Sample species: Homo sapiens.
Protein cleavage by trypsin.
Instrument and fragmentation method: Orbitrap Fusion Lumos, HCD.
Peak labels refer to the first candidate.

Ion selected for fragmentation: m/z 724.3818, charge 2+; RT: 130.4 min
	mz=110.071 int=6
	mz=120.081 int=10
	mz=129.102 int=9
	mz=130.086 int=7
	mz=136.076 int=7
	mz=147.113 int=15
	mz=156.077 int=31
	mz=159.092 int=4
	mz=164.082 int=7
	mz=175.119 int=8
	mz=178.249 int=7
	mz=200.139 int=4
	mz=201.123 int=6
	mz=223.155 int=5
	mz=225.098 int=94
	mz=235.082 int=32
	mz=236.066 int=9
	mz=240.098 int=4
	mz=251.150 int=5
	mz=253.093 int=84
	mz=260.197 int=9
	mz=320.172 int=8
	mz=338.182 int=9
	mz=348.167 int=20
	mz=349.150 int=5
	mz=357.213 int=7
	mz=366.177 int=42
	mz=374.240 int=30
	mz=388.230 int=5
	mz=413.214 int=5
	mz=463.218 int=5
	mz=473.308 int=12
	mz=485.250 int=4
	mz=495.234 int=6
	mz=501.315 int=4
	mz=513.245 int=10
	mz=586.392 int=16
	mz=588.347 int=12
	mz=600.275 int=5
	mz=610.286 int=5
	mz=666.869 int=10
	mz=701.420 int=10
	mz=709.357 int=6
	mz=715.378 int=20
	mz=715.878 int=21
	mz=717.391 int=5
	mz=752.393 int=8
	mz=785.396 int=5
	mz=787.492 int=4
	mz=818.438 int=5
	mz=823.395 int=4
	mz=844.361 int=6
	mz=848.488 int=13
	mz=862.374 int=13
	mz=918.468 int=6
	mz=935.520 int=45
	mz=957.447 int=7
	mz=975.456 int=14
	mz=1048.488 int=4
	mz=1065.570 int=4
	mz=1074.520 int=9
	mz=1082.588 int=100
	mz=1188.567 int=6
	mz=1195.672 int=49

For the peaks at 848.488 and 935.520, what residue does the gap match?
The gap amounts to 87.032; the matching residue is serine (S) at residue mass 87.032.

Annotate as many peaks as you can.
110.071 = immonium H, 120.081 = immonium F, 129.102 = y1-18, 130.086 = y1-17, 147.113 = y1, 223.155 = internal-HI-28, 225.098 = a2, 235.082 = b2-18, 251.150 = internal-HI, 253.093 = b2, 260.197 = y2, 338.182 = a3, 348.167 = b3-18, 357.213 = y3-17, 366.177 = b3, 374.240 = y3, 463.218 = internal-SFDL, 473.308 = y4, 485.250 = a4, 495.234 = b4-18, 513.245 = b4, 586.392 = y5, 600.275 = b5, 666.869 = y11(2+), 701.420 = y6, 715.378 = parent-18(2+), 715.878 = parent-18(2+) iso1, 844.361 = b7-18, 848.488 = y7, 862.374 = b7, 935.520 = y8, 957.447 = b8-18, 975.456 = b8, 1065.570 = y9-17, 1074.520 = b9, 1082.588 = y9, 1188.567 = b10, 1195.672 = y10

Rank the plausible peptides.
DHIFSFDLVNIK [0.99]

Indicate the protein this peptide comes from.
Semaphorin-3A (SEMA3A, Q14563), residues 75 to 86.